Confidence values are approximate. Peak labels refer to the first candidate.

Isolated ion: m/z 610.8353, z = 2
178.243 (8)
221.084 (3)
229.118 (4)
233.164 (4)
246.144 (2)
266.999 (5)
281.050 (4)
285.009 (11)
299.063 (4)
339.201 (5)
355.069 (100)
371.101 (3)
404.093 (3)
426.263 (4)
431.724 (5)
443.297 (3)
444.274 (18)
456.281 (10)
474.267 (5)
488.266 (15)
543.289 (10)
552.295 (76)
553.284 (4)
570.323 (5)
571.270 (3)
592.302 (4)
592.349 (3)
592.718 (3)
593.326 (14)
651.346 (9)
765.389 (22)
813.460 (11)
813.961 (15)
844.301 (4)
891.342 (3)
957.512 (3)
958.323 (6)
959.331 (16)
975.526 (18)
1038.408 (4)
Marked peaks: 246.14 is y2 +QV; 456.28 is y4 +PL; 570.32 is y5 +N; 651.35 is b6; 765.39 is b7 +N; 431.72 is b8(2+) +P; 975.53 is b9 +L; 488.27 is b9(2+); 552.30 is b10(2+) +Q; 229.12 is y2-NH3; 957.51 is b9-H2O; 543.29 is b10-H2O(2+); 339.20 is int PLQ
Ranking:
* HLLTGENPLQV (near certain, 99%)
Modifications: none
Calculated monoisotopic mass: 1219.6561 Da
Share of listed intensity explained: 41%
Bonds covered: 5 of 10
Protein match: Small ribosomal subunit protein uS7 (RPS5, P46782)
Species: Homo sapiens
Measured neutral mass: 1219.656 Da
Residues the ladder does not order: H1-E6

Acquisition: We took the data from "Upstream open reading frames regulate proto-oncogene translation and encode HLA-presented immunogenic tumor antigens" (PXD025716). Material from Homo sapiens was analysed. Sample details: material: CD34-enriched hematopoietic progenitor cells from mobilized blood; clinical group: benign (no hematological malignancy); extract: HLA class I peptides (W6/32 immunoaffinity); method: nano-LC-MS/MS, Orbitrap Fusion Lumos, CID, positive. Prep note: protease digestion skipped. Peptides were fragmented with CID.